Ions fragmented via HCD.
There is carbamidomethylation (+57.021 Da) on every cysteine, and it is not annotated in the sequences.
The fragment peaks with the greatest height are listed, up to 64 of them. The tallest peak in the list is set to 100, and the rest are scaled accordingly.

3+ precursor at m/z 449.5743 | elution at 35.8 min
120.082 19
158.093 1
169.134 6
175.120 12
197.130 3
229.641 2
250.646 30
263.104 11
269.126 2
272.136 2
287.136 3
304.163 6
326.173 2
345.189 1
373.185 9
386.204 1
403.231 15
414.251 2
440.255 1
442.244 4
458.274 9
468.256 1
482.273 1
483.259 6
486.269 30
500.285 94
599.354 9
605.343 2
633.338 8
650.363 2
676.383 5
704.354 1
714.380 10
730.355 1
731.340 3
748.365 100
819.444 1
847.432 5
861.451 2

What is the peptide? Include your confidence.
RDTIFDVPVER 0.99

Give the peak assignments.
[(175.120, "y1"), (304.163, "y2"), (403.231, "y3"), (500.285, "y4"), (250.646, "y4^2"), (599.354, "y5"), (714.380, "y6"), (861.451, "y7"), (272.136, "b2"), (373.185, "b3"), (486.269, "b4"), (633.338, "b5"), (748.365, "b6"), (847.432, "b7"), (158.093, "y1-17"), (287.136, "y2-17"), (386.204, "y3-17"), (482.273, "y4-18"), (483.259, "y4-17"), (468.256, "b4-18"), (730.355, "b6-18"), (731.340, "b6-17"), (345.189, "a3"), (458.274, "a4"), (605.343, "a5"), (819.444, "a7"), (169.134, "int(VP-28)"), (197.130, "int(VP)"), (263.104, "int(FD)"), (326.173, "int(PVE)"), (120.082, "F immonium")]